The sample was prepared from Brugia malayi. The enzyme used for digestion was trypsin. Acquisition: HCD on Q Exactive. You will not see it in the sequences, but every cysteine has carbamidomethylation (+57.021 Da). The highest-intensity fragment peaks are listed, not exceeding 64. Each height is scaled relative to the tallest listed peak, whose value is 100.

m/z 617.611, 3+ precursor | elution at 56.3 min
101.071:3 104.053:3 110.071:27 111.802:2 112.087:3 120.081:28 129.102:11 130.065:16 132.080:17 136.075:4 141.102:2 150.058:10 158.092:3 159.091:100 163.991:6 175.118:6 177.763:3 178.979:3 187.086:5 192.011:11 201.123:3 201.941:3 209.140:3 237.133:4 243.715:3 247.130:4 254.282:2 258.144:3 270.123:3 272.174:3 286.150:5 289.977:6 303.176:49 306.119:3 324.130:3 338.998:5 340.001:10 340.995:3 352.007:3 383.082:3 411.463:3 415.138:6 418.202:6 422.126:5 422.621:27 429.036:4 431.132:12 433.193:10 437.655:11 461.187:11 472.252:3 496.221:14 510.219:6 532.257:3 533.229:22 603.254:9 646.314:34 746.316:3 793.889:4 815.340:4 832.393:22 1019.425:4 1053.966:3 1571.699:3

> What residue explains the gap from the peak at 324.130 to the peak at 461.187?
Taking the difference yields 137.057, in agreement with histidine (H), residue mass 137.059.

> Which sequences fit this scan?
GEHHVADSWWIDDQR
Confidence: secure

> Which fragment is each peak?
175.118 → y1
303.176 → y2
418.202 → y3
533.229 → y4
646.314 → y5
832.393 → y6
324.130 → b3
461.187 → b4
746.316 → b7
1019.425 → b9
510.219 → b9^2
603.254 → b10^2
158.092 → y1-NH3
286.150 → y2-NH3
306.119 → b3-H2O
815.340 → b8-H2O
433.193 → a4
209.140 → int. HV-CO
237.133 → int. HV
101.071 → imm. Q
110.071 → imm. H
112.087 → imm. R-NH3
159.091 → imm. W

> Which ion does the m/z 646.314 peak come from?
The peak at m/z 646.314 is assigned to y5, which represents the last 5 residues (IDDQR), charge 1+.

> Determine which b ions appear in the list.
b3, b4, b7, b9 and b10.

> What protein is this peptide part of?
Major allergen (Q9BJC9), residues 184 to 198 (shared; other genes: 1).

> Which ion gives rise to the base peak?
At m/z 159.091 the ion is imm. W, which denotes the immonium ion of tryptophan.